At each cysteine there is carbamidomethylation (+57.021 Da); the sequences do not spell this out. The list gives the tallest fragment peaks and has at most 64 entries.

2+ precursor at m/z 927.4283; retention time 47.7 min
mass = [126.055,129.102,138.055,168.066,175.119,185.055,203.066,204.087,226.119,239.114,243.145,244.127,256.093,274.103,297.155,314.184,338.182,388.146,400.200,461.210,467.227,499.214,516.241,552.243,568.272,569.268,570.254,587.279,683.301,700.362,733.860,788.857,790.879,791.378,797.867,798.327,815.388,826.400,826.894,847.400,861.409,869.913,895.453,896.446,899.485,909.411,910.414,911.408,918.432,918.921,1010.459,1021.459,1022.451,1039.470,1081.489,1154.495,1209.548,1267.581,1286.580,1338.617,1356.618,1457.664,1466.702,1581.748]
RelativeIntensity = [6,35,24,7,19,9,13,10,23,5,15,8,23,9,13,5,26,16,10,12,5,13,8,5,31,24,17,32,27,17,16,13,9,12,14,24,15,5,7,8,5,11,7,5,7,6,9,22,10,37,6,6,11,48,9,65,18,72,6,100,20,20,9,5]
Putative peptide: DSANKALDQLDDTEYR
Certainty: 99%
Modifications: none
Bond coverage: 15 of 15
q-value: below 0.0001
From protein: Apolipoprotein A-I (LOC127362115, A0A8P4GDQ8)
Location: 45-60
Residues whose order the peaks leave open: none
Fragment ions: 175.119 = y1, 185.055 = b2-H2O, 203.066 = b2, 243.145 = int. NK, 256.093 = b3-H2O, 274.103 = b3, 314.184 = int. ANK, 338.182 = y2, 388.146 = b4, 467.227 = y3, 499.214 = b5-NH3, 516.241 = b5, 568.272 = y4, 569.268 = b6-H2O, 570.254 = b6-NH3, 587.279 = b6, 683.301 = y5, 700.362 = b7, 733.860 = y12++, 790.879 = y13++, 791.378 = y13++ 13C, 798.327 = y6, 815.388 = b8, 826.400 = y14++, 826.894 = y14++ 13C, 861.409 = y15-NH3++, 869.913 = y15++, 911.408 = y7, 918.432 = precursor-H2O++, 918.921 = precursor-NH3++, 1021.459 = y8-H2O, 1022.451 = y8-NH3, 1039.470 = y8, 1154.495 = y9, 1267.581 = y10, 1286.580 = b12, 1338.617 = y11, 1466.702 = y12

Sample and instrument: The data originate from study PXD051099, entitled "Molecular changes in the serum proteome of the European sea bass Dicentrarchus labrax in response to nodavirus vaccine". The sample is from Dicentrarchus labrax. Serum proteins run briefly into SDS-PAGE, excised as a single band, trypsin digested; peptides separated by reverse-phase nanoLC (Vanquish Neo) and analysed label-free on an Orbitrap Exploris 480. Recorded for this sample: material: blood serum. Enzymatic digestion was performed using trypsin. Mass spectrometer: Orbitrap Exploris 480.